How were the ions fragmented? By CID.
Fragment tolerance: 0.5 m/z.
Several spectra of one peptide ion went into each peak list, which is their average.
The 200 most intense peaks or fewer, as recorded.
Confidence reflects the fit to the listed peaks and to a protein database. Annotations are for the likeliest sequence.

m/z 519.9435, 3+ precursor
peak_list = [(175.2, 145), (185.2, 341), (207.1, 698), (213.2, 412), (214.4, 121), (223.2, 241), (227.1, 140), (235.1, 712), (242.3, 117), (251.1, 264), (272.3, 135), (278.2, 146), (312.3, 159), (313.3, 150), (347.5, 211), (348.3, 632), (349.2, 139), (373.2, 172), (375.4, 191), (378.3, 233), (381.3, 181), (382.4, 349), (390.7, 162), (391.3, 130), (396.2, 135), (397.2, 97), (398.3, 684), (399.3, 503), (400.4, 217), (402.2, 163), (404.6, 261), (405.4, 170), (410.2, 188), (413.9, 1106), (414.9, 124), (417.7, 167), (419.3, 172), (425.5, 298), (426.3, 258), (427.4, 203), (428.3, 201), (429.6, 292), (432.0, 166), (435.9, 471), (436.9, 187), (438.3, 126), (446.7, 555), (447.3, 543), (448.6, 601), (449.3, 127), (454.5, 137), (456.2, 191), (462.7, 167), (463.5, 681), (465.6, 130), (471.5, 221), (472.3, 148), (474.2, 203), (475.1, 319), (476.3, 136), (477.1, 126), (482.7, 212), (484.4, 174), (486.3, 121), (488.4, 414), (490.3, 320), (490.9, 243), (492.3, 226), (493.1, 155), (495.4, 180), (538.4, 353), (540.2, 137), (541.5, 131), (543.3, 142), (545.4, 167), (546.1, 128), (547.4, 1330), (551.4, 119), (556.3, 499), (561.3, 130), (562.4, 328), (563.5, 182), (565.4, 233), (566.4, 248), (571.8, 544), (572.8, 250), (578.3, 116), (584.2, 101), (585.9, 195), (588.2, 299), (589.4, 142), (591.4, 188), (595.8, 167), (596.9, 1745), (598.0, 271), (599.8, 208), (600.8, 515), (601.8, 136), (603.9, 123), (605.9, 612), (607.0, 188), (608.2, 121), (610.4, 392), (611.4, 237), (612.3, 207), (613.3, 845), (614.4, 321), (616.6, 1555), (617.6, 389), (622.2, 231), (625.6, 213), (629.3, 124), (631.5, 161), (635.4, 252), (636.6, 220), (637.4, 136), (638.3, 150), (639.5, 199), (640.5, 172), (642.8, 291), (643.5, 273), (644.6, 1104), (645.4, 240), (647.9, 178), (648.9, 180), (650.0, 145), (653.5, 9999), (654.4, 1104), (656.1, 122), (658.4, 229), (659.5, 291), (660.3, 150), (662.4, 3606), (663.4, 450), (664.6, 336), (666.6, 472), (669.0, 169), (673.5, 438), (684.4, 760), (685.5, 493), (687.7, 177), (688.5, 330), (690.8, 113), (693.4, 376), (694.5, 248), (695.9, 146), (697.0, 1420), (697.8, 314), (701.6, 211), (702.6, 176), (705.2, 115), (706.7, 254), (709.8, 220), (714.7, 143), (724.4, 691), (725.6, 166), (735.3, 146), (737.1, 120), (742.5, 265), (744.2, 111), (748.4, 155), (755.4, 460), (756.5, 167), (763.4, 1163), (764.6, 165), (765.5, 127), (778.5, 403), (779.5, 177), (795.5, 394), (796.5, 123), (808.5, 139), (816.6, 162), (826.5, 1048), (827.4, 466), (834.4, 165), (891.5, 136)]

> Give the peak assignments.
- 547.4: y5+
- 662.4: y6+ +D
- 763.4: y7+ +T
- 235.1: b2+ +AY
- 348.3: b3+ +L
- 447.3: b4+ +V
- 610.4: b5+ +Y
- 724.4: b6+ +N
- 795.5: b7+ +A
- 596.9: y11-H2O++
- 653.5: y12-H2O++
- 207.1: a2+
- 663.4: y6+ M+1
- 725.6: b6+ M+1
- 764.6: y7+ M+1
- 796.5: b7+ M+1

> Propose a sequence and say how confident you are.
1) AYLVYNATDTVTVK [99%]

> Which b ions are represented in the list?
b2, b3, b4, b5, b6 and b7.

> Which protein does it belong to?
Colicin I receptor (cirA, P17315), residues 398 to 411.

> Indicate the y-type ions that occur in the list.
y5, y6 and y7.

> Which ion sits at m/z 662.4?
That peak, m/z 662.4, is y6+: the last 6 residues (DTVTVK), charge 1+.